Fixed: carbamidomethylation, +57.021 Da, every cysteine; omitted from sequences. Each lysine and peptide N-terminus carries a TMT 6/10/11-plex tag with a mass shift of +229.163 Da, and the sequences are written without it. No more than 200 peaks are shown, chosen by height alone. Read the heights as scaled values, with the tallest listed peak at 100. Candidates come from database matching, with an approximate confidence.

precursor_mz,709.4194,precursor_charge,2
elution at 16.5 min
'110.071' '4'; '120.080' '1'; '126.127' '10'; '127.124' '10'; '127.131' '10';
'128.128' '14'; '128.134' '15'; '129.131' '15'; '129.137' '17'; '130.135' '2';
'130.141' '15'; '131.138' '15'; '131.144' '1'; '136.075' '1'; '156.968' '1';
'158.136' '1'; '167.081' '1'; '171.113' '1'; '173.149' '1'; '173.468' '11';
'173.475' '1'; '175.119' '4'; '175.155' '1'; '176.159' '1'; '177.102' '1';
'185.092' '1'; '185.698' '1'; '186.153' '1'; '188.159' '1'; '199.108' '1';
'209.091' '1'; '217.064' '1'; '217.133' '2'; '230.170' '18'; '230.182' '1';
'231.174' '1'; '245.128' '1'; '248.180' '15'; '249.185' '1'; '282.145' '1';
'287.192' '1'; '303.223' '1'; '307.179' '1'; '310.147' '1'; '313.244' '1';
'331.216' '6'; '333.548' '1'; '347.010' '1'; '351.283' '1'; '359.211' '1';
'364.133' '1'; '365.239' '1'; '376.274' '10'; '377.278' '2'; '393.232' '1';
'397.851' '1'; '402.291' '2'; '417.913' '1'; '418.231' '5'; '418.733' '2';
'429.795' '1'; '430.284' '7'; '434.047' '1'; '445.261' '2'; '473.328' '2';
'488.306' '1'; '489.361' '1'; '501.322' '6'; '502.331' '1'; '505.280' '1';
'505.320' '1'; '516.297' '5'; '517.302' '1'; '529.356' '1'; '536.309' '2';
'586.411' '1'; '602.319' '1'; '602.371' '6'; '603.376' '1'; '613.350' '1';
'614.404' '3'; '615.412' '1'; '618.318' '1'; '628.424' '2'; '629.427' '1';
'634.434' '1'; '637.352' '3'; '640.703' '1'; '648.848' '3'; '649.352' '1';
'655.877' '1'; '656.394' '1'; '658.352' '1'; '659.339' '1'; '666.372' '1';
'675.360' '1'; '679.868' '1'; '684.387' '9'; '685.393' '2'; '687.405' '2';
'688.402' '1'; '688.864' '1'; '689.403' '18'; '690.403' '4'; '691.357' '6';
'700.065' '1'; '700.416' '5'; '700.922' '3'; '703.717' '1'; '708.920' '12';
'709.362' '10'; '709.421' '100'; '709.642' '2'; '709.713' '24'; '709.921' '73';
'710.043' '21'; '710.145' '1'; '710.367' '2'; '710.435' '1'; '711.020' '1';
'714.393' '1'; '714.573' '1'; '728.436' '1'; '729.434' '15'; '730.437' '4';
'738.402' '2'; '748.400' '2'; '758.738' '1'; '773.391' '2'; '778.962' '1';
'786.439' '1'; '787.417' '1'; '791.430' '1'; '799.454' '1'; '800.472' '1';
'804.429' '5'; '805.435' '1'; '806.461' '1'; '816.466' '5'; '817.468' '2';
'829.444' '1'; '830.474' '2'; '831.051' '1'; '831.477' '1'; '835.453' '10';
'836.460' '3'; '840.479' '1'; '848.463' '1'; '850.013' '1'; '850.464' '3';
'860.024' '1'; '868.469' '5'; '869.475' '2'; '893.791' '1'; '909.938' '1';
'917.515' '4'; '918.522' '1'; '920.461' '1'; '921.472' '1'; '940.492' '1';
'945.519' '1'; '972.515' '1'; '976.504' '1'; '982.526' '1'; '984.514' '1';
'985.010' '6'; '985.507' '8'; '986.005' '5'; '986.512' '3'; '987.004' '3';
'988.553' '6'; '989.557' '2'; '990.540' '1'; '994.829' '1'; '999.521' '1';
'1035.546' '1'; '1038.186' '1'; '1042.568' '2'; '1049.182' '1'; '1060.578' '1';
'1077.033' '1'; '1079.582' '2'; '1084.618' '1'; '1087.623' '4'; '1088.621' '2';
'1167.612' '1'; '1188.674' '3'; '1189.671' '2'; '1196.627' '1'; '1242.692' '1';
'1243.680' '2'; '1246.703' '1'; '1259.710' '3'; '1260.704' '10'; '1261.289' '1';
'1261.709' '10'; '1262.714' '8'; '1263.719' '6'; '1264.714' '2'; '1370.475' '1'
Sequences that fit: {"TVALDSPEK": "near certain"}
Mods: only the fixed ones
Calculated monoisotopic mass: 1416.8230 Da
From protein: Kinesin-like protein (CTHT_0068430, G0SH24)
Precursor neutral mass: 1416.824 Da
Stretches of unproven order: none
Interpreted peaks: 376.27 is y(1), 505.32 is y(2), 602.37 is y(3), 689.40 is y(4), 804.43 is y(5), 917.52 is y(6), 988.55 is y(7), 1087.62 is y(8), 331.22 is b(1), 430.28 is b(2), 501.32 is b(3), 614.40 is b(4), 729.43 is b(5), 816.47 is b(6), 1042.57 is b(8), 303.22 is a(1), 402.29 is a(2), 473.33 is a(3), 586.41 is a(4), 700.42 is parent-H2O^2+, 709.42 is parent^2+, 230.17 is cleaved tag, 126.13 is tag reporter, 127.12 is tag reporter, 127.13 is tag reporter, 128.13 is tag reporter, 128.13 is tag reporter, 129.13 is tag reporter, 129.14 is tag reporter, 130.14 is tag reporter, 130.14 is tag reporter, 131.14 is tag reporter, 131.14 is tag reporter, 231.17 is cleaved tag iso1, 377.28 is y(1) iso1, 603.38 is y(3) iso1, 615.41 is b(4) iso1, 690.40 is y(4) iso1, 700.92 is parent-H2O^2+ iso1, 709.92 is parent^2+ iso1, 730.44 is b(5) iso1, 805.44 is y(5) iso1, 817.47 is b(6) iso1, 918.52 is y(6) iso1, 989.56 is y(7) iso1, 1088.62 is y(8) iso1

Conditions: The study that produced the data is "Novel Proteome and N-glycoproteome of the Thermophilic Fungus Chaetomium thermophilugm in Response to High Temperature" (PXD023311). The specimen is from Thermochaetoides thermophila. Experimental condition: strain: CGMCC 3.17990; material: mycelium; medium: CCM medium; time: 3 days growth; temperature: 30, 50 and 55 °C mixed in one TMT set; fraction: 13. Digested with trypsin. Which instrument and fragmentation? Q Exactive Plus and HCD.